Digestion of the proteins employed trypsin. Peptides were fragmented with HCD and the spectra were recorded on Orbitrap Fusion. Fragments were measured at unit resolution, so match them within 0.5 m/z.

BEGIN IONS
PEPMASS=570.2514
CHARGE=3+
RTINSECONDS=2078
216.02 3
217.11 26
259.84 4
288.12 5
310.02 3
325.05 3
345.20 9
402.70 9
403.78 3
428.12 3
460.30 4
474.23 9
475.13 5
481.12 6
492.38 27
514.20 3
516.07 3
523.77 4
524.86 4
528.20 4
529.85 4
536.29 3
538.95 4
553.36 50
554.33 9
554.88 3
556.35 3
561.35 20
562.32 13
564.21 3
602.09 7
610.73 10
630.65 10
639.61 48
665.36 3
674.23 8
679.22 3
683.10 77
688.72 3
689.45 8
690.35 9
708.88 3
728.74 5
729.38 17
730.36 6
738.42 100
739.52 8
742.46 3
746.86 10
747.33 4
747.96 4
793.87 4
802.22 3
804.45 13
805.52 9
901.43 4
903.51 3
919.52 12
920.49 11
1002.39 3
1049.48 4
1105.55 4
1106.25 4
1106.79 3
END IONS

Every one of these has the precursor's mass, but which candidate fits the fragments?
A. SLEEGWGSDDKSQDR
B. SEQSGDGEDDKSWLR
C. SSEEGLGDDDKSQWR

Which one? B, SEQSGDGEDDKSWLR.

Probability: 0.99
Identified fragments: {"y12²⁺": 683.10, "y9²⁺": 553.36, "y11²⁺": 639.61, "b2": 217.11, "y4": 561.35, "y6": 804.45, "y7": 919.52, "y13²⁺": 746.86, "y10²⁺": 610.73, "y3": 474.23, "y6²⁺": 402.70, "b3": 345.20, "y5": 689.45, "y7²⁺": 460.30, "y9": 1105.55, "b10-H2O": 1002.39}